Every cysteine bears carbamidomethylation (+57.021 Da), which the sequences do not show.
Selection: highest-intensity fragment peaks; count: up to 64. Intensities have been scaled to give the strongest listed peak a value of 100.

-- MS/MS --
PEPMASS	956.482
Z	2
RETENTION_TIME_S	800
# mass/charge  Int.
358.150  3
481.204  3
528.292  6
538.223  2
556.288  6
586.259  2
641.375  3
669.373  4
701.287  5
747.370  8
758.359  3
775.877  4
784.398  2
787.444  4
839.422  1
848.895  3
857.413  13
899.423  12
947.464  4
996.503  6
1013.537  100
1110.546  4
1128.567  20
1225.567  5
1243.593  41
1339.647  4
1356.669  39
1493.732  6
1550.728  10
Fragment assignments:
y6	787.444
y8 +PE	1013.537
y9 +D	1128.567
y10 +D	1243.593
y11 +L	1356.669
y12 +H	1493.732
y12++	747.370
y13++ +G	775.877
y14++ +Y	857.413
b5	556.288
b6 +L	669.373
b7 +D	784.398
b8 +D	899.423
y8-NH3	996.503
y9-H2O	1110.546
y10-H2O	1225.567
y11-NH3	1339.647
y14-NH3++	848.895
a5	528.292
a6	641.375
precursor-H2O++	947.464
int(YGH)	358.150
int(HLDD)	481.204
Top candidate: VVYGHLDDPENQELKR (prob. 99%)
Mods: none | Calculated monoisotopic mass: 1910.9486 Da | Explained intensity: 93% | Cleavages seen: 8 of 15 | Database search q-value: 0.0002

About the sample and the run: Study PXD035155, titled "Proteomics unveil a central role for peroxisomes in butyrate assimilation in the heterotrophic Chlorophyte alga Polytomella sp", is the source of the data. Source organism: Polytomella sp. SAG 198.80. Conditions of this sample: strain: SAG 198.80; material: cells; medium: HBP medium with butyrate (1 gC/L); time: exponential growth phase. The peptides result from digestion with trypsin. Which instrument? Q Exactive HF.